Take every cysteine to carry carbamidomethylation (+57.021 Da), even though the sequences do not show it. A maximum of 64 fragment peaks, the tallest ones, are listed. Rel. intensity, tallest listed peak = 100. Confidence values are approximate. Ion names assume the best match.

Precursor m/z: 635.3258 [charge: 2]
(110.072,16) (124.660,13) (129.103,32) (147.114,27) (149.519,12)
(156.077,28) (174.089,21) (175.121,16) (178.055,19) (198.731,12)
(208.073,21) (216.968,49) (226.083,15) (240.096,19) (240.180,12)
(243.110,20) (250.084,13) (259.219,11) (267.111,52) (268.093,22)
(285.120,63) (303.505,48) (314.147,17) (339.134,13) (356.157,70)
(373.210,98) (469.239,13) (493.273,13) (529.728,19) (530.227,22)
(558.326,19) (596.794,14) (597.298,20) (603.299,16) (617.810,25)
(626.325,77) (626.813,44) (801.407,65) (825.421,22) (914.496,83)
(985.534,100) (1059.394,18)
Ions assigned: 147.11: y1 | 373.21: y3 | 558.33: y5 | 801.41: y7 | 914.50: y8 | 985.53: y9 | 493.27: y9(2+) | 285.12: b2 | 356.16: b3 | 469.24: b4 | 129.10: y1-H2O | 267.11: b2-H2O | 268.09: b2-NH3 | 339.13: b3-NH3 | 626.33: precursor-H2O(2+) | 626.81: precursor-NH3(2+)
What it could be:
  [+42.0106]-NQALNEGKPEK (prob. 0.55)

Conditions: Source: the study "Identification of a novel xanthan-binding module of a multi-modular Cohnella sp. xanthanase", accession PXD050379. Sample source (organism): Cohnella sp. The sample: strain: 56 VKM B-36720; genome: JAZDQE000000000; material: culture supernatant (secretome); extract: in-gel tryptic digest. Proteolytic enzyme: trypsin. Instrument: Q Exactive HF; fragmentation: HCD.